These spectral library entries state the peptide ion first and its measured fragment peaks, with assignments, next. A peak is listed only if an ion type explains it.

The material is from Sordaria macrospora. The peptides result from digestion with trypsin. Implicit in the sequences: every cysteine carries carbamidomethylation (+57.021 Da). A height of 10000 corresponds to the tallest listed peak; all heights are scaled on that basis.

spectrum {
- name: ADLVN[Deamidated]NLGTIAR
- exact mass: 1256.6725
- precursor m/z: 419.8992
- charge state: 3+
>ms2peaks
87.056[641] = imm(N), 88.040[847] = imm(D), 158.093[541] = y1-NH3, 159.077[2019] = a2
175.119[2546] = y1, 185.165[3015] = internal LV-CO, 187.071[1740] = b2, 213.160[847] = internal LV
215.103[435] = internal VN[Deamidated], 230.078[1620] = internal N[Deamidated]N, 246.156[2390] = y2, 250.153[358] = y5-H2O++
272.161[651] = a3, 300.155[2301] = b3, 328.188[309] = internal DLV, 329.146[974] = internal VN[Deamidated]N
359.241[2469] = y3, 399.224[782] = b4, 460.287[2690] = y4, 499.299[5381] = y5-H2O
514.245[269] = b5, 517.310[10000] = y5, 611.270[370] = b6-NH3, 612.389[1482] = y6-H2O
628.293[697] = b6, 630.395[324] = y6, 726.421[1633] = y7-H2O, 744.428[590] = y7
841.455[2917] = y8-H2O, 842.440[546] = y8-NH3, 859.458[1144] = y8
}
Conf.: 0.90
Also possible: ADLVNN[Deamidated]LGTIAR, probability 0.05

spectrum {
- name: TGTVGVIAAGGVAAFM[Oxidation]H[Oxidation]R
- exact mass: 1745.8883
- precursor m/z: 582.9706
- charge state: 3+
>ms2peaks
131.082[708] = a2, 157.133[292] = internal IA-CO, 159.077[1866] = b2, 173.129[1460] = internal TV-CO
175.119[1982] = y1, 183.113[519] = internal TV-H2O, 185.129[1005] = internal IA, 201.123[1768] = internal TV
214.118[1481] = internal GGV, 232.130[321] = a3, 242.113[3882] = b3-H2O, 256.166[814] = internal VGV
257.125[612] = internal AAGG, 260.124[2781] = b3, 270.181[1919] = internal GVI, 285.155[341] = internal AGGV
299.172[732] = internal GVAA, 313.187[2769] = internal IAAG, 341.182[772] = b4-H2O, 341.221[1128] = internal GVIA
398.202[815] = b5-H2O, 475.209[919] = y3, 497.268[864] = b6-H2O, 560.272[303] = y11++
622.274[3408] = y4, 681.389[793] = b8-H2O, 693.310[4377] = y5, 747.332[431] = y6-NH3
764.348[10000] = y6, 863.423[726] = y7, 920.441[1742] = y8, 977.460[8384] = y9
1048.498[5977] = y10, 1119.539[2961] = y11, 1232.618[290] = y12
}
Conf.: 0.90

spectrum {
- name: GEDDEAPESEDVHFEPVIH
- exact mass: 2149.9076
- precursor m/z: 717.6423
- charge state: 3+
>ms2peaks
159.076[3783] = a2, 187.071[4603] = b2, 197.130[366] = internal PV, 199.108[740] = internal PE-CO
227.102[1238] = internal PE, 231.061[2228] = internal DD, 245.076[1749] = internal ED, 269.160[3773] = y2
284.088[749] = b3-H2O, 302.098[1548] = b3, 316.113[686] = internal DEA, 342.094[775] = internal EDD-H2O
360.102[2170] = internal EDD, 399.115[1103] = b4-H2O, 414.177[537] = internal HFE, 417.123[1258] = b4
431.139[455] = internal DDEA, 465.283[4434] = y4, 489.263[726] = y8++, 528.155[472] = b5-H2O
546.164[436] = b5, 558.204[1956] = internal PESED, 576.314[1214] = y5-H2O, 594.323[904] = y5
599.194[722] = b6-H2O, 617.204[658] = b6, 654.816[1501] = y11++, 657.272[433] = internal PESEDV
719.332[1357] = y12++, 723.380[1228] = y6-H2O, 741.391[2373] = y6, 758.855[419] = y13-H2O++
767.862[10000] = y13++, 803.380[2574] = y14++, 878.453[3770] = y7, 977.516[996] = y8
1092.537[1053] = y9, 1221.578[383] = y10, 1308.601[1401] = y11, 1534.698[1278] = y13
}
Conf.: 0.99

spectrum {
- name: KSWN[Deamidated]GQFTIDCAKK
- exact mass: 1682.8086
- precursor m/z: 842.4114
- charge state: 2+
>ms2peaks
129.102[5784] = y1-H2O, 130.087[407] = y1-NH3, 147.112[809] = y1, 159.091[679] = imm(W)
198.124[437] = b2-H2O, 199.108[300] = b2-NH3, 200.139[681] = internal AK, 216.134[634] = b2
246.123[542] = internal SW-CO, 257.197[289] = y2-H2O, 274.117[424] = internal SW, 275.208[1101] = y2
346.245[493] = y3, 347.103[271] = internal DCA, 360.169[424] = internal CAK, 384.202[619] = b3-H2O
389.147[313] = internal SWN[Deamidated], 402.214[1012] = b3, 499.230[896] = b4-H2O, 500.215[355] = b4-NH3
506.276[3380] = y4, 517.240[5245] = b4, 584.294[543] = y10++, 621.301[1628] = y5
641.806[715] = y11++, 726.339[460] = y12-NH3++, 734.386[787] = y6, 734.847[1844] = y12++
778.364[2272] = y13++, 833.406[3558] = parent-H2O++, 835.434[1696] = y7, 849.383[536] = b7
932.417[336] = b8-H2O, 950.437[710] = b8, 982.501[2019] = y8, 1045.508[364] = b9-H2O
1063.521[665] = b9, 1093.531[465] = y9-NH3, 1149.566[546] = y10-H2O, 1160.536[364] = b10-H2O
1167.581[10000] = y10, 1178.550[2286] = b10, 1264.592[1295] = y11-H2O, 1282.604[6774] = y11
1391.599[645] = b12-H2O, 1409.614[2247] = b12, 1468.679[1432] = y12, 1537.715[1624] = b13
1555.718[2509] = y13
}
Conf.: 0.99